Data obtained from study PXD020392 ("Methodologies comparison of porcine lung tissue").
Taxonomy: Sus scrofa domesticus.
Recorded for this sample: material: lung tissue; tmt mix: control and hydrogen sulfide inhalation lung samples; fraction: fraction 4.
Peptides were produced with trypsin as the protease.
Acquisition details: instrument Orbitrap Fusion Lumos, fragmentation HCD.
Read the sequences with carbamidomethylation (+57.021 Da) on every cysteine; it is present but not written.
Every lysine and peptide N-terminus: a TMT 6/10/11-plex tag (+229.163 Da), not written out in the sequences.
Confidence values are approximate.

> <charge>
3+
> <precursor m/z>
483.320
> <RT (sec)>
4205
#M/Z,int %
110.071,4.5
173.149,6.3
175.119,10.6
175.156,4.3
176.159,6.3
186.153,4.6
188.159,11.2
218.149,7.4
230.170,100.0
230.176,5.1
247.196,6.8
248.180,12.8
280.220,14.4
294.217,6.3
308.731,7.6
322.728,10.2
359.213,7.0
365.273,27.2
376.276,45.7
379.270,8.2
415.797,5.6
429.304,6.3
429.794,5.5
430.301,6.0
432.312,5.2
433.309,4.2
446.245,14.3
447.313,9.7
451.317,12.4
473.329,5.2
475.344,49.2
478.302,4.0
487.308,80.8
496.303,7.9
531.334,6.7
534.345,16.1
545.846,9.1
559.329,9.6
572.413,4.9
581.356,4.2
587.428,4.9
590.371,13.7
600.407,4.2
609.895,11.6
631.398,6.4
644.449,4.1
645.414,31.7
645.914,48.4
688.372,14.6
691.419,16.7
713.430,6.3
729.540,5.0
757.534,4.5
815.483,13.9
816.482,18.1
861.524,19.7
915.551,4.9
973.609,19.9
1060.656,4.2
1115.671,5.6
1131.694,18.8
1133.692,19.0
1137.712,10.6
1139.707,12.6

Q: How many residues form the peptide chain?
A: 7 amino acid residues.

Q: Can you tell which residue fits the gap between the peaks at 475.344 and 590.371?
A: A residue mass of 115.027, that of aspartate (D), matches the observed gap of 115.027.

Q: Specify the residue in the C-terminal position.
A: K, lysine.

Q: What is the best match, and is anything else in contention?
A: KGLTDVK [high]

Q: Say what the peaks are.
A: intact tag = 230.170, b_1^2 = 294.217, b_2^2 = 322.728, y_1 = 376.276, b_3^2 = 379.270, b_4^2 = 429.794, y_2 = 475.344, b_5-H2O^2 = 478.302, b_5^2 = 487.308, b_1 = 587.428, y_3 = 590.371, b_2 = 644.449, y_4 = 691.419, a_3 = 729.540, b_3 = 757.534, y_6 = 861.524, b_5 = 973.609
Another precursor seems to contribute: ESIEEPSAK, charge 3, m/z 483.27; its peaks: b_2 = 446.245, y_2 = 447.313, y_3 = 534.345, b_3 = 559.329, y_4 = 631.398, b_4 = 688.372